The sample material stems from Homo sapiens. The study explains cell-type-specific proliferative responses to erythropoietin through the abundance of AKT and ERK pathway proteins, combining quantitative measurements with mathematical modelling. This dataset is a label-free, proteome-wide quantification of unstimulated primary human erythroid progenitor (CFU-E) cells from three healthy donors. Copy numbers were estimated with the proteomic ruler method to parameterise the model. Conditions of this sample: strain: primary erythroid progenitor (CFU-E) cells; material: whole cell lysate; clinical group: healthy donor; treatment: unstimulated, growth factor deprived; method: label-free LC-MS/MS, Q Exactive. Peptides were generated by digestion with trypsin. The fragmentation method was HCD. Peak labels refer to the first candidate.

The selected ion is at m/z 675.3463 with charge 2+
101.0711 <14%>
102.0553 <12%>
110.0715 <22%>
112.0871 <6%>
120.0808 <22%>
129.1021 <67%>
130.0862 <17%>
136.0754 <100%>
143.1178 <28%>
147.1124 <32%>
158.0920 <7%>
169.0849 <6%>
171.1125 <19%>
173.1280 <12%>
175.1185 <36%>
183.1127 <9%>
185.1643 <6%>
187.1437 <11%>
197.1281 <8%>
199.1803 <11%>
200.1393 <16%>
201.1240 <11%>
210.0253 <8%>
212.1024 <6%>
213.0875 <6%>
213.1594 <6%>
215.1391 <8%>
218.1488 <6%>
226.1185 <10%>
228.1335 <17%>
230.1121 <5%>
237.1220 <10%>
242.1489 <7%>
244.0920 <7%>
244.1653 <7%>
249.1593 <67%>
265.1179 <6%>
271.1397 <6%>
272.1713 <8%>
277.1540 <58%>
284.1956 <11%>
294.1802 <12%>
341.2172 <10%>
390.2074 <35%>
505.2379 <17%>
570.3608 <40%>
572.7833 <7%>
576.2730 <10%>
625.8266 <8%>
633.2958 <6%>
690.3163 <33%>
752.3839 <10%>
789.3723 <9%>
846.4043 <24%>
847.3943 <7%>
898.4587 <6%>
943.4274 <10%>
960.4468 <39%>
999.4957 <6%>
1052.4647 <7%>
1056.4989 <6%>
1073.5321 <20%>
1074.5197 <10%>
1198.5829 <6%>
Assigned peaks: 175.12 is y1 +R | 390.21 is y3 +NT | 505.24 is y4 +N(deam) | 576.27 is y5 +A | 690.32 is y6 +N | 846.40 is y8 +GV | 960.45 is y9 +N | 1073.53 is y10 +I | 277.15 is b2 +YL | 1074.52 is b10 | 158.09 is y1-NH3 | 943.43 is y9-NH3 | 1056.50 is b10-H2O | 249.16 is a2 | 200.14 is internal IN-CO | 228.13 is internal IN | 271.14 is internal NGV | 341.22 is internal LIN | 112.09 is imm. R-NH3 | 136.08 is imm. Y
Proposed peptide: YLINGVNAN(deam)NTR, probability 98%
Modifications: deamidation on N9; Chemical formula: C57H92N18O20; Mass error: +3.3 ppm; From protein: Structural maintenance of chromosomes protein 2 (SMC2, O95347); Organism: Homo sapiens; Neutral mass: 1348.678 Da